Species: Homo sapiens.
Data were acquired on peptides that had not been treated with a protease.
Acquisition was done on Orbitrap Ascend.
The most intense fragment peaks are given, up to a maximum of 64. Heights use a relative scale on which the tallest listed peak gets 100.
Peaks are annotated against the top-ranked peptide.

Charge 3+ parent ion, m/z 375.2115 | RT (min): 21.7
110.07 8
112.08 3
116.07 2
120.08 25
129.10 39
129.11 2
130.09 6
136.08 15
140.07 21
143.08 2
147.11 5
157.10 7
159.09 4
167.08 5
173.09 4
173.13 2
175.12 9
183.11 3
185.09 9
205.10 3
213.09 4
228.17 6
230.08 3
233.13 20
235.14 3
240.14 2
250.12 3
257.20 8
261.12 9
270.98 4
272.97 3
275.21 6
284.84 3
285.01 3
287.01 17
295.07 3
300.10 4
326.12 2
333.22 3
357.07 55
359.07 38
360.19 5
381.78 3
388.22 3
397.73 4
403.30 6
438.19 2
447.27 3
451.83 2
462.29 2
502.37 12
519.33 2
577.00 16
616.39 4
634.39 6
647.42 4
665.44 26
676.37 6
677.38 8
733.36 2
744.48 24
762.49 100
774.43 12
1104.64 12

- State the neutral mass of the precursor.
  1122.613 Da, where the mass equals 3 times (m/z − 1.00728).

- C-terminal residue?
  Lysine (K)

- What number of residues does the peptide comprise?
  9 residues.

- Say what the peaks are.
  147.11,y(1) +K
275.21,y(2) +K
403.30,y(3) +K
502.37,y(4) +V
665.44,y(5) +Y
333.22,y(5) 2+
762.49,y(6) +P
447.27,y(7) 2+ +M
129.10,y(1)-H2O
130.09,y(1)-NH3
257.20,y(2)-H2O
213.09,b(2)-H2O
360.19,internal PYV
519.33,internal YVKK
136.08,Y immonium

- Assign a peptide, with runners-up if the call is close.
  ETMPYVKKK - 99%

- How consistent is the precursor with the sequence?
  Error in ppm: +1.7 (calculated m/z 375.2108).